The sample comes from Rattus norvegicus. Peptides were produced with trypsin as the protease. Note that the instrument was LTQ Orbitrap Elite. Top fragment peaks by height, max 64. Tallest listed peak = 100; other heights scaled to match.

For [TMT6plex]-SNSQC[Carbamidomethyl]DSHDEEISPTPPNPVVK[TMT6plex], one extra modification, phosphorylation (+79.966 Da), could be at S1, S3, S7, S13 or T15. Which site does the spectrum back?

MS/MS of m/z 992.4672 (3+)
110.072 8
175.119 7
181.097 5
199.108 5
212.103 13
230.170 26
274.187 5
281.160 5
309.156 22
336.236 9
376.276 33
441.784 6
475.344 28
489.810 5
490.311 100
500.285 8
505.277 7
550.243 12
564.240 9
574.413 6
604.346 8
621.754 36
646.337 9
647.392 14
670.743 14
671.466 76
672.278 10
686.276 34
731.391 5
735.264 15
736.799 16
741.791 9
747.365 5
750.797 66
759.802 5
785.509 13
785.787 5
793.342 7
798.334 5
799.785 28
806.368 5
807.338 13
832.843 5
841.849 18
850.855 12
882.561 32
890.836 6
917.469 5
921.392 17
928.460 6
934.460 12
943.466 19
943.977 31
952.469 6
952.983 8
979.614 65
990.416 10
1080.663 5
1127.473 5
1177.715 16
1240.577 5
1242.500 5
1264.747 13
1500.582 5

[TMT6plex]-SNSQC[Carbamidomethyl]DS[Phospho]HDEEISPTPPNPVVK[TMT6plex], with S7 as the site. Take b_4+ at 646.337, b_5+ at 806.368 and b_6+ at 921.392: this evidence fits S7 and not S3. Placement on S7 fits b_4+ at 646.337, b_5+ at 806.368 and b_6+ at 921.392; placement on S1 does not. S7, not S13, is consistent with b_9++ at 670.743, b_10++ at 735.264 and b_11++ at 799.785.

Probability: 0.99
Interpreted peaks: 110.072 [imm. H]; 181.097 [int(PT-H2O)]; 199.108 [int(PT)]; 212.103 [int(PN)]; 230.170 [intact tag]; 309.156 [int(PPN)]; 336.236 [y_4++]; 376.276 [y_1+]; 441.784 [y_6++]; 475.344 [y_2+]; 490.311 [y_7++]; 505.277 [int(PPNPV)]; 564.240 [b_8-H3PO4++]; 574.413 [y_3+]; 604.346 [int(PPNPVV)]; 621.754 [b_9-H3PO4++]; 646.337 [b_4+]; 670.743 [b_9++]; 671.466 [y_4+]; 686.276 [b_10-H3PO4++]; 735.264 [b_10++]; 750.797 [b_11-H3PO4++]; 785.509 [y_5+]; 799.785 [b_11++]; 806.368 [b_5+]; 807.338 [b_12-H3PO4++]; 850.855 [b_13-H3PO4++]; 882.561 [y_6+]; 890.836 [b_13-H2O++]; 921.392 [b_6+]; 979.614 [y_7+]; 990.416 [b_7-H3PO4+]; 1080.663 [y_8+]; 1127.473 [b_8-H3PO4+]; 1177.715 [y_9+]; 1242.500 [b_9-H3PO4+]; 1264.747 [y_10+]; 1500.582 [b_11-H3PO4+]